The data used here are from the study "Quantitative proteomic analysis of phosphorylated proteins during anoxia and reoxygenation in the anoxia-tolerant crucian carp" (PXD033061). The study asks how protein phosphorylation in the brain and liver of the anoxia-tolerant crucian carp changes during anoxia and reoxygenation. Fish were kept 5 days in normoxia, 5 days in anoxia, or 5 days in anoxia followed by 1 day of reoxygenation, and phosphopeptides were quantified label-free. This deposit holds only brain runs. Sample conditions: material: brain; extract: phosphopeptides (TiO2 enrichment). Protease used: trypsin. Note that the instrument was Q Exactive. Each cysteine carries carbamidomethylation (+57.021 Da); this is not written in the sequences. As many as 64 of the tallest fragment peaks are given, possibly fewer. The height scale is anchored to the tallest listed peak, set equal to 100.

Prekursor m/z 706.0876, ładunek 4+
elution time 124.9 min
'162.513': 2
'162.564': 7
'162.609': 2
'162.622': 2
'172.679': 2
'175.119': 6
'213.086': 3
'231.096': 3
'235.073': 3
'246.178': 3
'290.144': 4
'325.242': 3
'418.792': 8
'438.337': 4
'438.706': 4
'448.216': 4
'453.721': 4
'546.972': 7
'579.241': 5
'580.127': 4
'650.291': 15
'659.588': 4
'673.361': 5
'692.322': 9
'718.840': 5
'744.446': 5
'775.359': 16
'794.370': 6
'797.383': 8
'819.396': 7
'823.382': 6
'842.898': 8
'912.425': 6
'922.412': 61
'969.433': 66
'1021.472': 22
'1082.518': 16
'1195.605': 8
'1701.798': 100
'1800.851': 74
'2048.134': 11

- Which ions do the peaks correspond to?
  y15	1701.798
y16	1800.851
y8	969.433
b8	922.412
b9	1021.472
b7-18	775.359
y9	1082.518
b6	692.322
y10	1195.605
y6	797.383
y1	175.119
y7	912.425
b5	579.241
y2	290.144
TE-18 internal	213.086
SM[Oxidation] internal	235.073
TE internal	231.096

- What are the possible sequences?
  * DGKDYITEVVGSSM[Oxidation]QLIGDHQLEDR (0.99)

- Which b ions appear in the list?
  b5, b6, b8 and b9.

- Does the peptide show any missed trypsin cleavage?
  The number of missed sites is 1: after K3.

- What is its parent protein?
  Synapsin-1 (LOC113054931, A0A6P6KYS6, Carassius auratus), residues 374 to 398; the same sequence is also encoded elsewhere (other genes: 1).